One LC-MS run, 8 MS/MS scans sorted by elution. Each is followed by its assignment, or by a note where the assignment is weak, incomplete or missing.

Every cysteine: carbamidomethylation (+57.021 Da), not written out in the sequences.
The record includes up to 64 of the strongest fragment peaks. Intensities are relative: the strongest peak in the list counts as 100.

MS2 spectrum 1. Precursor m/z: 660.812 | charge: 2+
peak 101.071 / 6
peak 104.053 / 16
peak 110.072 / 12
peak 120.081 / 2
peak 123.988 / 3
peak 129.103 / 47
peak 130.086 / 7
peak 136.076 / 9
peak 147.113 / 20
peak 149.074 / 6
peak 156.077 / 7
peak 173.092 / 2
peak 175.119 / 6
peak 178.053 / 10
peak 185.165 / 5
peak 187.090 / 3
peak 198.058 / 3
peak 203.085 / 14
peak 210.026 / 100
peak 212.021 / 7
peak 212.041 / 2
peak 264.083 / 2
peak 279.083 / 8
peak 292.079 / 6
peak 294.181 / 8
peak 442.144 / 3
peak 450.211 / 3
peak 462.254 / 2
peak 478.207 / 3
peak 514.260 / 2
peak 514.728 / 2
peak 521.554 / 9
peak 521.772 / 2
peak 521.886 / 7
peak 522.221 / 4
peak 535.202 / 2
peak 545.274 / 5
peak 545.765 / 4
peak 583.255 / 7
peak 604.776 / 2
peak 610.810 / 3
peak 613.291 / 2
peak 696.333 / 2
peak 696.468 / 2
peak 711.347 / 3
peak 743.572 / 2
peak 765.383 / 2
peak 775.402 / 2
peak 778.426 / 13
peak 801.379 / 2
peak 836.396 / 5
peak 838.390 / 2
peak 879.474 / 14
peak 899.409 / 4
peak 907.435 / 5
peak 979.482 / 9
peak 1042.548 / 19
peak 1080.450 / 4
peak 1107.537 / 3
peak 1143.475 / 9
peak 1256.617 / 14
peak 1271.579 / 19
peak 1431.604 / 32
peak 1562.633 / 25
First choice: M(ox)MYTSTKDSIK
Confidence: 70%
Also possible: MM(ox)YTSTKDSIK (confidence 30%)
Fragment assignments (first sequence):
peak 101.071 / 6 "?"
peak 104.053 / 16 "immonium M"
peak 110.072 / 12 "?"
peak 120.081 / 2 "?"
peak 123.988 / 3 "?"
peak 129.103 / 47 "y_1-18"
peak 130.086 / 7 "y_1-17"
peak 136.076 / 9 "immonium Y"
peak 147.113 / 20 "y_1"
peak 149.074 / 6 "?"
peak 156.077 / 7 "?"
peak 173.092 / 2 "?"
peak 175.119 / 6 "?"
peak 178.053 / 10 "?"
peak 185.165 / 5 "?"
peak 187.090 / 3 "?"
peak 198.058 / 3 "?"
peak 203.085 / 14 "?"
peak 210.026 / 100 "?"
peak 212.021 / 7 "?"
peak 212.041 / 2 "?"
peak 264.083 / 2 "?"
peak 279.083 / 8 "b_2"
peak 292.079 / 6 "?"
peak 294.181 / 8 "?"
peak 442.144 / 3 "b_3"
peak 450.211 / 3 "?"
peak 462.254 / 2 "y_4"
peak 478.207 / 3 "?"
peak 514.260 / 2 "?"
peak 514.728 / 2 "?"
peak 521.554 / 9 "?"
peak 521.772 / 2 "y_9^2"
peak 521.886 / 7 "?"
peak 522.221 / 4 "?"
peak 535.202 / 2 "?"
peak 545.274 / 5 "?"
peak 545.765 / 4 "?"
peak 583.255 / 7 "?"
peak 604.776 / 2 "?"
peak 610.810 / 3 "?"
peak 613.291 / 2 "?"
peak 696.333 / 2 "?"
peak 696.468 / 2 "?"
peak 711.347 / 3 "?"
peak 743.572 / 2 "?"
peak 765.383 / 2 "?"
peak 775.402 / 2 "?"
peak 778.426 / 13 "y_7"
peak 801.379 / 2 "?"
peak 836.396 / 5 "?"
peak 838.390 / 2 "?"
peak 879.474 / 14 "y_8"
peak 899.409 / 4 "?"
peak 907.435 / 5 "?"
peak 979.482 / 9 "?"
peak 1042.548 / 19 "y_9"
peak 1080.450 / 4 "?"
peak 1107.537 / 3 "?"
peak 1143.475 / 9 "?"
peak 1256.617 / 14 "?"
peak 1271.579 / 19 "?"
peak 1431.604 / 32 "?"
peak 1562.633 / 25 "?"

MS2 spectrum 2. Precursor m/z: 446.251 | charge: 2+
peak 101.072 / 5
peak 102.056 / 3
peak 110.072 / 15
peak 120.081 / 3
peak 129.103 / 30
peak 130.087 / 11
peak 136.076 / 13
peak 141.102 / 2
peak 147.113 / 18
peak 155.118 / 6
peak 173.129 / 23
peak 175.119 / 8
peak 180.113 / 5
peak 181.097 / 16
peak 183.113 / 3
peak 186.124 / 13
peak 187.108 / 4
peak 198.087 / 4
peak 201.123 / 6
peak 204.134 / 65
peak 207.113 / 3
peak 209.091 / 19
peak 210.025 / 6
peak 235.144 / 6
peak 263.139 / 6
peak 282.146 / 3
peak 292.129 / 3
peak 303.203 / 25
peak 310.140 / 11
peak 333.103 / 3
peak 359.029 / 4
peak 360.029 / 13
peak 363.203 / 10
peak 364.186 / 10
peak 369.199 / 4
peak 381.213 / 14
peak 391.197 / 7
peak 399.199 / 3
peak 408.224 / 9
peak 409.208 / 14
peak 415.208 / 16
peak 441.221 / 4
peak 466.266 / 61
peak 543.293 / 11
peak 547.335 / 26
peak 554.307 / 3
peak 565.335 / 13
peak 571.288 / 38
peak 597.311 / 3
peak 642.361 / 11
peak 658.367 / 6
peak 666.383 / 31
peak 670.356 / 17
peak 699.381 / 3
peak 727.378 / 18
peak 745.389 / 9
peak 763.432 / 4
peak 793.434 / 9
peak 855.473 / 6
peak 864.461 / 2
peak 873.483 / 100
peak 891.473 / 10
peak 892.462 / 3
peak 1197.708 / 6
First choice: QPTVYVGK
Confidence: 99%
Share of listed intensity explained: 58%
Bonds covered: 7 of 7
Fragment assignments:
peak 101.072 / 5 "a_1"
peak 102.056 / 3 "?"
peak 110.072 / 15 "?"
peak 120.081 / 3 "?"
peak 129.103 / 30 "y_1-18"
peak 130.087 / 11 "y_1-17"
peak 136.076 / 13 "immonium Y"
peak 141.102 / 2 "?"
peak 147.113 / 18 "y_1"
peak 155.118 / 6 "?"
peak 173.129 / 23 "int. TV-28"
peak 175.119 / 8 "?"
peak 180.113 / 5 "?"
peak 181.097 / 16 "?"
peak 183.113 / 3 "int. TV-18"
peak 186.124 / 13 "y_2-18"
peak 187.108 / 4 "y_2-17"
peak 198.087 / 4 "?"
peak 201.123 / 6 "int. TV"
peak 204.134 / 65 "y_2"
peak 207.113 / 3 "?"
peak 209.091 / 19 "b_2-17"
peak 210.025 / 6 "?"
peak 235.144 / 6 "int. VY-28"
peak 263.139 / 6 "int. VY"
peak 282.146 / 3 "?"
peak 292.129 / 3 "?"
peak 303.203 / 25 "y_3"
peak 310.140 / 11 "b_3-17"
peak 333.103 / 3 "?"
peak 359.029 / 4 "?"
peak 360.029 / 13 "?"
peak 363.203 / 10 "?"
peak 364.186 / 10 "int. TVY"
peak 369.199 / 4 "?"
peak 381.213 / 14 "?"
peak 391.197 / 7 "?"
peak 399.199 / 3 "?"
peak 408.224 / 9 "b_4-18"
peak 409.208 / 14 "b_4-17"
peak 415.208 / 16 "?"
peak 441.221 / 4 "?"
peak 466.266 / 61 "y_4"
peak 543.293 / 11 "?"
peak 547.335 / 26 "?"
peak 554.307 / 3 "?"
peak 565.335 / 13 "y_5"
peak 571.288 / 38 "b_5-18"
peak 597.311 / 3 "?"
peak 642.361 / 11 "?"
peak 658.367 / 6 "?"
peak 666.383 / 31 "y_6"
peak 670.356 / 17 "b_6-18"
peak 699.381 / 3 "?"
peak 727.378 / 18 "b_7-18"
peak 745.389 / 9 "b_7"
peak 763.432 / 4 "y_7"
peak 793.434 / 9 "?"
peak 855.473 / 6 "?"
peak 864.461 / 2 "?"
peak 873.483 / 100 "?"
peak 891.473 / 10 "?"
peak 892.462 / 3 "?"
peak 1197.708 / 6 "?"

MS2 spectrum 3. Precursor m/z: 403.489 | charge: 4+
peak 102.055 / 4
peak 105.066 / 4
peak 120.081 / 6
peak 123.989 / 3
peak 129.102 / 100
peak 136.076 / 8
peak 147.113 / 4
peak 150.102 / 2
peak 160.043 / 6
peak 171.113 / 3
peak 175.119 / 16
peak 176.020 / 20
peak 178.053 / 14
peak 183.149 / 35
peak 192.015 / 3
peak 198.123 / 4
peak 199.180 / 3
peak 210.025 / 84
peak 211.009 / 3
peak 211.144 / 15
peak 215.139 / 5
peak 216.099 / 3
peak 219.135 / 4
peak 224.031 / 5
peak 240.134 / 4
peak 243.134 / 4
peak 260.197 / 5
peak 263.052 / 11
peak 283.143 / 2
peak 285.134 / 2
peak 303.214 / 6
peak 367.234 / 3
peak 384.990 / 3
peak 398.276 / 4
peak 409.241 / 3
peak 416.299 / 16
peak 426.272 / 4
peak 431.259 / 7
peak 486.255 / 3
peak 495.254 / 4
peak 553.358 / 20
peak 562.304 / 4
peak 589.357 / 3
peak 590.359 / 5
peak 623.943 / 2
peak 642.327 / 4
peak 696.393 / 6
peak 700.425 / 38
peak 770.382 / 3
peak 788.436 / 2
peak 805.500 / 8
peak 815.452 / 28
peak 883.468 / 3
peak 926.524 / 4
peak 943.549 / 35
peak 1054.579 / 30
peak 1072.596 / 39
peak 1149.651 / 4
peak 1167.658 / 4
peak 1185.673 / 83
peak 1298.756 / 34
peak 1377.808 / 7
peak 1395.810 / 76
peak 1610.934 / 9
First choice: SKPLIEKDFHLKR
Confidence: 95%
Share of listed intensity explained: 61%
Bonds covered: 11 of 12
Fragment assignments:
peak 102.055 / 4 "immonium E"
peak 105.066 / 4 "?"
peak 120.081 / 6 "immonium F"
peak 123.989 / 3 "?"
peak 129.102 / 100 "?"
peak 136.076 / 8 "?"
peak 147.113 / 4 "?"
peak 150.102 / 2 "?"
peak 160.043 / 6 "?"
peak 171.113 / 3 "?"
peak 175.119 / 16 "y_1"
peak 176.020 / 20 "?"
peak 178.053 / 14 "?"
peak 183.149 / 35 "int. PL-28"
peak 192.015 / 3 "?"
peak 198.123 / 4 "b_2-18"
peak 199.180 / 3 "?"
peak 210.025 / 84 "?"
peak 211.009 / 3 "?"
peak 211.144 / 15 "int. PL"
peak 215.139 / 5 "int. IE-28"
peak 216.099 / 3 "?"
peak 219.135 / 4 "?"
peak 224.031 / 5 "?"
peak 240.134 / 4 "?"
peak 243.134 / 4 "int. IE"
peak 260.197 / 5 "?"
peak 263.052 / 11 "?"
peak 283.143 / 2 "?"
peak 285.134 / 2 "int. FH"
peak 303.214 / 6 "y_2"
peak 367.234 / 3 "?"
peak 384.990 / 3 "?"
peak 398.276 / 4 "a_4"
peak 409.241 / 3 "b_4-17"
peak 416.299 / 16 "y_3"
peak 426.272 / 4 "b_4"
peak 431.259 / 7 "?"
peak 486.255 / 3 "int. IEKD"
peak 495.254 / 4 "?"
peak 553.358 / 20 "y_4"
peak 562.304 / 4 "?"
peak 589.357 / 3 "?"
peak 590.359 / 5 "?"
peak 623.943 / 2 "?"
peak 642.327 / 4 "?"
peak 696.393 / 6 "int. PLIEKD"
peak 700.425 / 38 "y_5"
peak 770.382 / 3 "?"
peak 788.436 / 2 "?"
peak 805.500 / 8 "?"
peak 815.452 / 28 "y_6"
peak 883.468 / 3 "?"
peak 926.524 / 4 "y_7-17"
peak 943.549 / 35 "y_7"
peak 1054.579 / 30 "y_8-18"
peak 1072.596 / 39 "y_8"
peak 1149.651 / 4 "?"
peak 1167.658 / 4 "y_9-18"
peak 1185.673 / 83 "y_9"
peak 1298.756 / 34 "y_10"
peak 1377.808 / 7 "y_11-18"
peak 1395.810 / 76 "y_11"
peak 1610.934 / 9 "parent"

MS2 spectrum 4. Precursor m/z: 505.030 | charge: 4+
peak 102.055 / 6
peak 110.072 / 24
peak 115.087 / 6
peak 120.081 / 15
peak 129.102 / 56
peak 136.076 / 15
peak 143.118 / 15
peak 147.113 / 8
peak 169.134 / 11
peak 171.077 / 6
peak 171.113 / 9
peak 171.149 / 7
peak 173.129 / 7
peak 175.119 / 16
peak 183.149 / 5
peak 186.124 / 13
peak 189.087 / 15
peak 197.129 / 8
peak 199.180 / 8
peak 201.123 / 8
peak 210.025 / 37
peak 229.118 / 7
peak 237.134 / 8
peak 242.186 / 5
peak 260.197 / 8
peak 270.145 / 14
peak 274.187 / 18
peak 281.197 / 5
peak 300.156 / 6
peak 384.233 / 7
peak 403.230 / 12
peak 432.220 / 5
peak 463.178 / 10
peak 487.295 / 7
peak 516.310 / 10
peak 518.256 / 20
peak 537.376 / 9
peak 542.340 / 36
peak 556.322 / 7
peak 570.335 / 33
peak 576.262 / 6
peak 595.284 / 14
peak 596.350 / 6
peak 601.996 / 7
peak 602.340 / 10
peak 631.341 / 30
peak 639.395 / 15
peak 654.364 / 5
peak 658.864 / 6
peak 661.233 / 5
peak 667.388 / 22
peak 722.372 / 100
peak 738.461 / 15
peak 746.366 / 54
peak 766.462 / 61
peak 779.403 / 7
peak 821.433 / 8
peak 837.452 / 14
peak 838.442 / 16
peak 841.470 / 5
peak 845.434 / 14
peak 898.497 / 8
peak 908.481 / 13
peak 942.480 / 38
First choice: NVHVHKFEKGPLLDEVR
Confidence: 99%
Share of listed intensity explained: 19%
Bonds covered: 8 of 16
Fragment assignments:
peak 102.055 / 6 "immonium E"
peak 110.072 / 24 "immonium H"
peak 115.087 / 6 "?"
peak 120.081 / 15 "immonium F"
peak 129.102 / 56 "?"
peak 136.076 / 15 "?"
peak 143.118 / 15 "?"
peak 147.113 / 8 "?"
peak 169.134 / 11 "?"
peak 171.077 / 6 "?"
peak 171.113 / 9 "?"
peak 171.149 / 7 "?"
peak 173.129 / 7 "?"
peak 175.119 / 16 "y_1"
peak 183.149 / 5 "?"
peak 186.124 / 13 "a_2"
peak 189.087 / 15 "?"
peak 197.129 / 8 "?"
peak 199.180 / 8 "?"
peak 201.123 / 8 "?"
peak 210.025 / 37 "?"
peak 229.118 / 7 "?"
peak 237.134 / 8 "?"
peak 242.186 / 5 "?"
peak 260.197 / 8 "?"
peak 270.145 / 14 "?"
peak 274.187 / 18 "y_2"
peak 281.197 / 5 "?"
peak 300.156 / 6 "?"
peak 384.233 / 7 "?"
peak 403.230 / 12 "y_3"
peak 432.220 / 5 "?"
peak 463.178 / 10 "?"
peak 487.295 / 7 "?"
peak 516.310 / 10 "?"
peak 518.256 / 20 "y_4"
peak 537.376 / 9 "?"
peak 542.340 / 36 "?"
peak 556.322 / 7 "?"
peak 570.335 / 33 "?"
peak 576.262 / 6 "?"
peak 595.284 / 14 "?"
peak 596.350 / 6 "?"
peak 601.996 / 7 "y_15^3"
peak 602.340 / 10 "?"
peak 631.341 / 30 "y_5"
peak 639.395 / 15 "?"
peak 654.364 / 5 "?"
peak 658.864 / 6 "?"
peak 661.233 / 5 "?"
peak 667.388 / 22 "?"
peak 722.372 / 100 "?"
peak 738.461 / 15 "?"
peak 746.366 / 54 "?"
peak 766.462 / 61 "?"
peak 779.403 / 7 "?"
peak 821.433 / 8 "?"
peak 837.452 / 14 "?"
peak 838.442 / 16 "?"
peak 841.470 / 5 "y_7"
peak 845.434 / 14 "b_7-17"
peak 898.497 / 8 "y_8"
peak 908.481 / 13 "?"
peak 942.480 / 38 "?"

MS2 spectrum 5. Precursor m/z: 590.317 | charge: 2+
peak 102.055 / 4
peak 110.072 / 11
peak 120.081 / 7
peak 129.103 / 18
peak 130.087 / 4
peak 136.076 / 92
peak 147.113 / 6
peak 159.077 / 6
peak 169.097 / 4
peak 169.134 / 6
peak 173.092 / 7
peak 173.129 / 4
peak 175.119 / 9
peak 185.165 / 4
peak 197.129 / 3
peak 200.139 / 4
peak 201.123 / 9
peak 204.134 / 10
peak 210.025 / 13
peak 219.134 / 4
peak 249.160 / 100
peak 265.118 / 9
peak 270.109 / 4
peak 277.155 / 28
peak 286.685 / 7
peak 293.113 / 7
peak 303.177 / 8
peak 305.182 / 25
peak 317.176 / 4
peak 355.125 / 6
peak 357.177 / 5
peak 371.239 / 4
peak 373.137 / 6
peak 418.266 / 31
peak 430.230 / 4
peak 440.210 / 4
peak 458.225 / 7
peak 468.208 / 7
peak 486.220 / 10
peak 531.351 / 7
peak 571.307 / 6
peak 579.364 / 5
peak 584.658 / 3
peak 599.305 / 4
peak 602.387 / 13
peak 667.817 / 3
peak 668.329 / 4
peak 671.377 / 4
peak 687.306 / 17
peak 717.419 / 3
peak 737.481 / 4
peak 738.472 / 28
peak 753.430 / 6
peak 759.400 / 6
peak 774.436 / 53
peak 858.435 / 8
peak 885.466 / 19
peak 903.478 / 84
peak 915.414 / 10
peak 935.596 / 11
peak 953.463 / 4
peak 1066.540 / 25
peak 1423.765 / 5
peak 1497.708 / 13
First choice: LYEGDAILTGK
Confidence: 99%
Share of listed intensity explained: 66%
Bonds covered: 10 of 10
Fragment assignments:
peak 102.055 / 4 "immonium E"
peak 110.072 / 11 "?"
peak 120.081 / 7 "?"
peak 129.103 / 18 "y_1-18"
peak 130.087 / 4 "y_1-17"
peak 136.076 / 92 "immonium Y"
peak 147.113 / 6 "y_1"
peak 159.077 / 6 "int. TG"
peak 169.097 / 4 "?"
peak 169.134 / 6 "?"
peak 173.092 / 7 "?"
peak 173.129 / 4 "?"
peak 175.119 / 9 "?"
peak 185.165 / 4 "?"
peak 197.129 / 3 "?"
peak 200.139 / 4 "?"
peak 201.123 / 9 "?"
peak 204.134 / 10 "y_2"
peak 210.025 / 13 "?"
peak 219.134 / 4 "?"
peak 249.160 / 100 "a_2"
peak 265.118 / 9 "int. YE-28"
peak 270.109 / 4 "?"
peak 277.155 / 28 "b_2"
peak 286.685 / 7 "?"
peak 293.113 / 7 "int. YE"
peak 303.177 / 8 "?"
peak 305.182 / 25 "y_3"
peak 317.176 / 4 "?"
peak 355.125 / 6 "?"
peak 357.177 / 5 "int. GDAI"
peak 371.239 / 4 "?"
peak 373.137 / 6 "int. EGDA"
peak 418.266 / 31 "y_4"
peak 430.230 / 4 "?"
peak 440.210 / 4 "?"
peak 458.225 / 7 "?"
peak 468.208 / 7 "?"
peak 486.220 / 10 "?"
peak 531.351 / 7 "y_5"
peak 571.307 / 6 "?"
peak 579.364 / 5 "?"
peak 584.658 / 3 "?"
peak 599.305 / 4 "?"
peak 602.387 / 13 "y_6"
peak 667.817 / 3 "?"
peak 668.329 / 4 "?"
peak 671.377 / 4 "?"
peak 687.306 / 17 "?"
peak 717.419 / 3 "y_7"
peak 737.481 / 4 "?"
peak 738.472 / 28 "?"
peak 753.430 / 6 "?"
peak 759.400 / 6 "?"
peak 774.436 / 53 "y_8"
peak 858.435 / 8 "?"
peak 885.466 / 19 "y_9-18"
peak 903.478 / 84 "y_9"
peak 915.414 / 10 "?"
peak 935.596 / 11 "?"
peak 953.463 / 4 "?"
peak 1066.540 / 25 "y_10"
peak 1423.765 / 5 "?"
peak 1497.708 / 13 "?"

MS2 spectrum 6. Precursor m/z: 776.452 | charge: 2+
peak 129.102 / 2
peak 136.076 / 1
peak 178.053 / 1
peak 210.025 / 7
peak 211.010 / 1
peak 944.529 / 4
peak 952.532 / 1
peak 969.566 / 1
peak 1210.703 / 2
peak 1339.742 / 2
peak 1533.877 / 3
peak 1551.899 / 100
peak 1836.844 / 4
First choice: VIEQLAAQLASRPR
Confidence: 60%
Fragment assignments:
peak 129.102 / 2 "?"
peak 136.076 / 1 "?"
peak 178.053 / 1 "?"
peak 210.025 / 7 "?"
peak 211.010 / 1 "?"
peak 944.529 / 4 "?"
peak 952.532 / 1 "y_9-17"
peak 969.566 / 1 "y_9"
peak 1210.703 / 2 "y_11"
peak 1339.742 / 2 "y_12"
peak 1533.877 / 3 "?"
peak 1551.899 / 100 "parent"
peak 1836.844 / 4 "?"

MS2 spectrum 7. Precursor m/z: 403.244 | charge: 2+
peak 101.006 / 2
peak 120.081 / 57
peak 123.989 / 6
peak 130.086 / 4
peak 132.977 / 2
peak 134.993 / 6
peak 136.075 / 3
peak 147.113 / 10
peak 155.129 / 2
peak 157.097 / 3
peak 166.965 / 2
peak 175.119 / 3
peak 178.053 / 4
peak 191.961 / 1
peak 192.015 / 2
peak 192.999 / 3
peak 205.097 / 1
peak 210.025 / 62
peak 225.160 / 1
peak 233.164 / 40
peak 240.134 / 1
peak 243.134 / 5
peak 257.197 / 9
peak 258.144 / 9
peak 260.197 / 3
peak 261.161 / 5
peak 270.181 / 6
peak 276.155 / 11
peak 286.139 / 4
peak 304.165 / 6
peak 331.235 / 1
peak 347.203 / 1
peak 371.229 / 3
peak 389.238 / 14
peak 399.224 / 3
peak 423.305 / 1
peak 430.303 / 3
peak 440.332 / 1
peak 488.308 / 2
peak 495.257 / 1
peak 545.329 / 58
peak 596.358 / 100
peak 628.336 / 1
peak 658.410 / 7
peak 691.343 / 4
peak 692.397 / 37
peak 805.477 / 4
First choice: LFGVLEK
Confidence: 99%
Share of listed intensity explained: 54%
Bonds covered: 6 of 6
Fragment assignments:
peak 101.006 / 2 "?"
peak 120.081 / 57 "immonium F"
peak 123.989 / 6 "?"
peak 130.086 / 4 "y_1-17"
peak 132.977 / 2 "?"
peak 134.993 / 6 "?"
peak 136.075 / 3 "?"
peak 147.113 / 10 "y_1"
peak 155.129 / 2 "?"
peak 157.097 / 3 "int. GV"
peak 166.965 / 2 "?"
peak 175.119 / 3 "?"
peak 178.053 / 4 "?"
peak 191.961 / 1 "?"
peak 192.015 / 2 "?"
peak 192.999 / 3 "?"
peak 205.097 / 1 "int. FG"
peak 210.025 / 62 "?"
peak 225.160 / 1 "?"
peak 233.164 / 40 "a_2"
peak 240.134 / 1 "?"
peak 243.134 / 5 "int. LE"
peak 257.197 / 9 "?"
peak 258.144 / 9 "y_2-18"
peak 260.197 / 3 "?"
peak 261.161 / 5 "b_2"
peak 270.181 / 6 "int. GVL"
peak 276.155 / 11 "y_2"
peak 286.139 / 4 "?"
peak 304.165 / 6 "int. FGV"
peak 331.235 / 1 "?"
peak 347.203 / 1 "?"
peak 371.229 / 3 "y_3-18"
peak 389.238 / 14 "y_3"
peak 399.224 / 3 "int. GVLE"
peak 423.305 / 1 "?"
peak 430.303 / 3 "?"
peak 440.332 / 1 "?"
peak 488.308 / 2 "y_4"
peak 495.257 / 1 "?"
peak 545.329 / 58 "y_5"
peak 596.358 / 100 "?"
peak 628.336 / 1 "?"
peak 658.410 / 7 "?"
peak 691.343 / 4 "?"
peak 692.397 / 37 "y_6"
peak 805.477 / 4 "parent"

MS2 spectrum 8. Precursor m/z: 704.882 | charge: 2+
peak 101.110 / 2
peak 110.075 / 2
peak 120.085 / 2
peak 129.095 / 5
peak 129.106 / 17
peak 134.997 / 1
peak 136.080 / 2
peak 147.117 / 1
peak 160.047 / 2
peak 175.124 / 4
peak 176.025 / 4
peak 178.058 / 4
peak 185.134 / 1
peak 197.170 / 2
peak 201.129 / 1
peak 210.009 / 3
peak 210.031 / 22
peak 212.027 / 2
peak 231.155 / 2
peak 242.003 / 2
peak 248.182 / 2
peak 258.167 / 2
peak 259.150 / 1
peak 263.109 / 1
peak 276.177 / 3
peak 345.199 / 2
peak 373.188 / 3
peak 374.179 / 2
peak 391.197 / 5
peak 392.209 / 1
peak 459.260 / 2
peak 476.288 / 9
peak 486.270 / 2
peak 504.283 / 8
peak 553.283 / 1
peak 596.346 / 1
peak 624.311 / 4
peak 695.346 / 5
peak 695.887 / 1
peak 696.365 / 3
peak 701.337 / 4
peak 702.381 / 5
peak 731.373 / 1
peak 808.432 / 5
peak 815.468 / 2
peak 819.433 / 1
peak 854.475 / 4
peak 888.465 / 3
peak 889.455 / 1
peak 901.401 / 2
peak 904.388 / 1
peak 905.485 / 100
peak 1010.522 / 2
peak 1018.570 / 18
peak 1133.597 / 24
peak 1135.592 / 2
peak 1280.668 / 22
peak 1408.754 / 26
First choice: KFDLPLAANTYR
Confidence: 99%
Share of listed intensity explained: 65%
Bonds covered: 7 of 11
Fragment assignments:
peak 101.110 / 2 "?"
peak 110.075 / 2 "?"
peak 120.085 / 2 "?"
peak 129.095 / 5 "?"
peak 129.106 / 17 "?"
peak 134.997 / 1 "?"
peak 136.080 / 2 "?"
peak 147.117 / 1 "?"
peak 160.047 / 2 "?"
peak 175.124 / 4 "?"
peak 176.025 / 4 "?"
peak 178.058 / 4 "?"
peak 185.134 / 1 "?"
peak 197.170 / 2 "?"
peak 201.129 / 1 "?"
peak 210.009 / 3 "?"
peak 210.031 / 22 "?"
peak 212.027 / 2 "?"
peak 231.155 / 2 "?"
peak 242.003 / 2 "?"
peak 248.182 / 2 "?"
peak 258.167 / 2 "?"
peak 259.150 / 1 "?"
peak 263.109 / 1 "?"
peak 276.177 / 3 "?"
peak 345.199 / 2 "?"
peak 373.188 / 3 "b_3-18"
peak 374.179 / 2 "?"
peak 391.197 / 5 "b_3"
peak 392.209 / 1 "?"
peak 459.260 / 2 "?"
peak 476.288 / 9 "a_4"
peak 486.270 / 2 "b_4-18"
peak 504.283 / 8 "b_4"
peak 553.283 / 1 "?"
peak 596.346 / 1 "?"
peak 624.311 / 4 "y_5"
peak 695.346 / 5 "y_6"
peak 695.887 / 1 "?"
peak 696.365 / 3 "parent-17^2"
peak 701.337 / 4 "?"
peak 702.381 / 5 "?"
peak 731.373 / 1 "?"
peak 808.432 / 5 "y_7"
peak 815.468 / 2 "?"
peak 819.433 / 1 "?"
peak 854.475 / 4 "?"
peak 888.465 / 3 "y_8-17"
peak 889.455 / 1 "?"
peak 901.401 / 2 "?"
peak 904.388 / 1 "?"
peak 905.485 / 100 "y_8"
peak 1010.522 / 2 "?"
peak 1018.570 / 18 "y_9"
peak 1133.597 / 24 "y_10"
peak 1135.592 / 2 "?"
peak 1280.668 / 22 "y_11"
peak 1408.754 / 26 "parent"

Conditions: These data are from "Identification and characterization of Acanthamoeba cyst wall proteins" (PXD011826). organism=Acanthamoeba castellanii str. Neff. Proteomic identification of cyst wall proteins of Acanthamoeba castellanii from purified mature cyst walls. Biological replicates were digested in solution or in gel with trypsin or chymotrypsin and analysed by LC-MS/MS to identify lectin families. Cysts bead-beaten, cyst walls purified on Percoll gradient and membrane filtration, reduced, alkylated, trypsin or chymotrypsin digestion; C18 nanoUPLC, 2-40% ACN gradient 40 or 90 min, Q Exactive or Q Exactive HF, data-dependent. Enzymatic digestion was performed using trypsin.